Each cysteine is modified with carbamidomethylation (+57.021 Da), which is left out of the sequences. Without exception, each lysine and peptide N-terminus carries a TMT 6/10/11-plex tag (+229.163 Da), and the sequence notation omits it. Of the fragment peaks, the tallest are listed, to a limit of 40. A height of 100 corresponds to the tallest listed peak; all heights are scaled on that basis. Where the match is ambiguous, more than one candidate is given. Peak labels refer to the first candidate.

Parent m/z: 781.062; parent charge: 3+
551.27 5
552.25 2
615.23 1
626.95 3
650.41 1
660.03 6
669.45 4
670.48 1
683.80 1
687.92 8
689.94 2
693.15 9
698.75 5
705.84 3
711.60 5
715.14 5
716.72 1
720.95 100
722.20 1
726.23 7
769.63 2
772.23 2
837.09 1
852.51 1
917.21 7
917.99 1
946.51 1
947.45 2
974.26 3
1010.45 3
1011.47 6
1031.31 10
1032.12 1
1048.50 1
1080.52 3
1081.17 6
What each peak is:
m/z 669.45: b5
m/z 917.21: b15++
m/z 974.26: b16++ +N
m/z 1031.31: b17++ +N
m/z 1080.52: b18++ +V
m/z 720.95: b18+++
m/z 670.48: b5 iso1
Best hit: LGGIVLPNDGQCHLENNVY
Probability: 0.75
Alternatives: none in contention

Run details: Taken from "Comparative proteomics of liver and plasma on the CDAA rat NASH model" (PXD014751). The sample derives from Rattus norvegicus. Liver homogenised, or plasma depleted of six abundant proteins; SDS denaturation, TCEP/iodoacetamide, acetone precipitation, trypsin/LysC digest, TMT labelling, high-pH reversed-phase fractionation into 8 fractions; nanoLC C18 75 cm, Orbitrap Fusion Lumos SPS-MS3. The proteins were cleaved with trypsin. MS/MS on Orbitrap Fusion Lumos, fragmentation by CID. Fragment m/z values are accurate only to about 0.5.